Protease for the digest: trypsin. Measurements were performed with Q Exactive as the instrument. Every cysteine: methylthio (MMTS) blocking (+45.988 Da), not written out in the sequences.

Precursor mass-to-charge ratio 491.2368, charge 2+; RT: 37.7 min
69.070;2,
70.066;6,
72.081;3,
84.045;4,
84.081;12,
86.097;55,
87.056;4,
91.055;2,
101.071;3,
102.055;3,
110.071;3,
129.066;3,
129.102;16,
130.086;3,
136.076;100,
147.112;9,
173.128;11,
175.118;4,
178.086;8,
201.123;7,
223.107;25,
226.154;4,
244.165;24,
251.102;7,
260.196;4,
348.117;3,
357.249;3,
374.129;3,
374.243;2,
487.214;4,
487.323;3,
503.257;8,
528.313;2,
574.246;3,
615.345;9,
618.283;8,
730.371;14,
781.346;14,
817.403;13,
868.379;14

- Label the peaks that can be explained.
  175.118 = y1 +R, 503.257 = y4 +EAQ, 618.283 = y5 +D, 781.346 = y6 +Y, 868.379 = y7 +S, 201.123 = b2 +IS, 173.128 = a2, 84.045 = E-H2O immonium, 86.097 = L/I immonium, 101.071 = Q immonium, 102.055 = E immonium, 136.076 = Y immonium

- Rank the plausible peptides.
  ISYDEAQR - good, 90%
Likely co-fragmented peptide: YSDSGNLPK (2+), giving 147.112 = y1, 244.165 = y2, 251.102 = b2, 357.249 = y3, 528.313 = y5, 615.345 = y6, 730.371 = y7, 817.403 = y8